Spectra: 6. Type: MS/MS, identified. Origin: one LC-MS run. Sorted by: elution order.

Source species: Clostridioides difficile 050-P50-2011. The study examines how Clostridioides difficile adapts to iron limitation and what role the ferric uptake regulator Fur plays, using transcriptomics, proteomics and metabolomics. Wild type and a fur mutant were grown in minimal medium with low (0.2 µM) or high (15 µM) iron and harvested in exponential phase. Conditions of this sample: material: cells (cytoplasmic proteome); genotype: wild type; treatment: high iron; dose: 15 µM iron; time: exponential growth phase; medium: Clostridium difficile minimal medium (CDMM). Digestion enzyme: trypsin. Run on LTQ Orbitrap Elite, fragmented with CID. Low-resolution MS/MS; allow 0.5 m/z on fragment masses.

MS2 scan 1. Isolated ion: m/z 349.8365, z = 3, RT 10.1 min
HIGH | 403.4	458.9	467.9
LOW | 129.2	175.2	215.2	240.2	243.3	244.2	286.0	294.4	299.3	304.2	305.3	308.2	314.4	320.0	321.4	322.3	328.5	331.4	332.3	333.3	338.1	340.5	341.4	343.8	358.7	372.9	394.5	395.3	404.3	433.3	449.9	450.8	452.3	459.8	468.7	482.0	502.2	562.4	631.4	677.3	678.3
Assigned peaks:
304.2: y2 +ER
433.3: y3 +E
677.3: y5 +DE
403.4: y6++ +K
467.9: y7++ +E
243.3: b2 +LE
372.9: b6++
394.5: y6-H2O++
458.9: y7-H2O++
215.2: a2
678.3: y5 13C
Ranked matches:
1. LEKDEEER (99%)
Formula: C42H70N12O19; Cleavages seen: 5 of 7

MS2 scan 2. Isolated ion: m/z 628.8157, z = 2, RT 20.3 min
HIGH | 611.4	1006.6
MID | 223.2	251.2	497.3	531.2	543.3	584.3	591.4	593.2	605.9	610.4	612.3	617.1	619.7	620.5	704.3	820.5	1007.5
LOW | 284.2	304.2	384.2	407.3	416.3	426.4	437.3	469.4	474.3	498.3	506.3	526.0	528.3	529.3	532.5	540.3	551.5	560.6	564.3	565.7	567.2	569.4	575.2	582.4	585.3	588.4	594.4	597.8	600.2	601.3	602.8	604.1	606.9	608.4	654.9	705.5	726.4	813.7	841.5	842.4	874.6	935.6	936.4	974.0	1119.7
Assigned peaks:
416.3: y3 +LKR
820.5: y7
935.6: y8 +D
1006.6: y9 +A
1119.7: y10 +I
560.6: y10++
251.2: b2 +HI
437.3: b4 +AD
611.4: b6 +SS
726.4: b7 +D
841.5: b8 +D
551.5: y10-H2O++
304.2: b3-H2O
506.3: b5-H2O
593.2: b6-H2O
223.2: a2
619.7: prec-H2O++
594.4: b6-H2O 13C
612.3: b6 13C
1007.5: y9 13C
Ranked matches:
1. HIADSSDDLKR (99%)
Formula: C51H85N17O20; Cleavages seen: 7 of 10

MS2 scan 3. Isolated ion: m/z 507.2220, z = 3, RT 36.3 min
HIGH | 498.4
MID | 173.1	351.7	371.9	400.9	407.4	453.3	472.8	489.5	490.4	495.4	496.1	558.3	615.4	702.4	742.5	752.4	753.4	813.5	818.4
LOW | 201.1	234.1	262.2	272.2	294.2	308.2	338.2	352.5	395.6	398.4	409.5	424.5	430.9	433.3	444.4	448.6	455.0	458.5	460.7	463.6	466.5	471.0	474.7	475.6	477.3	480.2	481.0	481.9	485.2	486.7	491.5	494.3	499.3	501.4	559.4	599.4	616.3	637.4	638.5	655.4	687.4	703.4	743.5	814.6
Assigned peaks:
338.2: y2 +YR
501.4: y3 +Y
558.3: y4 +G
615.4: y5 +G
308.2: y5++
702.4: y6 +S
351.7: y6++
433.3: y7++ +Y
655.4: b5
818.4: b6 +Y
453.3: b7++ +S
481.9: b8++ +G
687.4: y11-H2O++
400.9: b6-H2O++
444.4: b7-H2O++
472.8: b8-H2O++
559.4: y4 13C
616.3: y5 13C
703.4: y6 13C
Ranked matches:
1. KM[+15.9949]DYTYSGGYYR (99%)
Formula: C68H94N16O22S; Cleavages seen: 6 of 11

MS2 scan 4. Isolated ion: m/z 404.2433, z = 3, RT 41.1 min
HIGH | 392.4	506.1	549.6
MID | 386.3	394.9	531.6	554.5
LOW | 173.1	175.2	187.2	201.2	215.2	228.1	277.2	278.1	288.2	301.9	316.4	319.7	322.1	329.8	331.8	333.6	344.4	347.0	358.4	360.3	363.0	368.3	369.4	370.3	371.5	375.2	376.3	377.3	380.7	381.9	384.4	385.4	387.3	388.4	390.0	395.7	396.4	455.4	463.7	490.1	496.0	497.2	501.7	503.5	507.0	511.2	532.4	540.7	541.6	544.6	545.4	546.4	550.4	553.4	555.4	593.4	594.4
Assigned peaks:
545.4: y5
506.1: y9++
549.6: y10++ +S
553.4: b5
173.1: a2
546.4: y5 13C
Ranked matches:
1. LSTNHITLIAK (95%)
Formula: C54H95N15O16; Cleavages seen: 4 of 10

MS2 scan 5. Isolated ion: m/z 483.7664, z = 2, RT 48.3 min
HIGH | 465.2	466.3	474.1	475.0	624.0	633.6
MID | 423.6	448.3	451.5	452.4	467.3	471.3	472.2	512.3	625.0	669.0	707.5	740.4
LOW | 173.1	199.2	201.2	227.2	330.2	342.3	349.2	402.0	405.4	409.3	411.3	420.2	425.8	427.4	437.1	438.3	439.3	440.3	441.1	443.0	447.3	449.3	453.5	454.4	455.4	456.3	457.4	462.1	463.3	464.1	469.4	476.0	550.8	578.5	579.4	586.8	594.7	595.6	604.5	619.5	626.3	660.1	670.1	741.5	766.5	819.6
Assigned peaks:
349.2: y3 +SSR
512.3: y4 +Y
740.4: y6 +DI
227.2: b2 +LL
342.3: b3 +D
199.2: a2
427.4: y7++ or a4
741.5: y6 13C
Ranked matches:
1. LLDIYSSR (90%)
Formula: C43H71N11O14; Cleavages seen: 4 of 7

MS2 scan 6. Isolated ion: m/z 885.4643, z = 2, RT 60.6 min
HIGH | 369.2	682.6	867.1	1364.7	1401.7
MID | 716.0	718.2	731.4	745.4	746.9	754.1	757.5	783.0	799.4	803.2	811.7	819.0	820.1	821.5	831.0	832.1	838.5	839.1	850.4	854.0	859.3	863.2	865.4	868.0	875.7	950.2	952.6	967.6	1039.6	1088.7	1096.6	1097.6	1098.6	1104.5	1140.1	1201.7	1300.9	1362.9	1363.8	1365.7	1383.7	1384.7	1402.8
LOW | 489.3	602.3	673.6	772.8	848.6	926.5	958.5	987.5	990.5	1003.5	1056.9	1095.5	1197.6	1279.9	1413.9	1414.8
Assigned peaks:
369.2: y3 +PPR
987.5: y8
1088.7: y9 +T
1201.7: y10 +L
1300.9: y11 +V
1413.9: y12 +I
682.6: b6
1401.7: b12
1383.7: b12-H2O
1384.7: b12-NH3
1402.8: b12 13C
Ranked matches:
1. NNQIVLTNEDFIPPR (90%)
Formula: C78H124N22O25; Cleavages seen: 6 of 14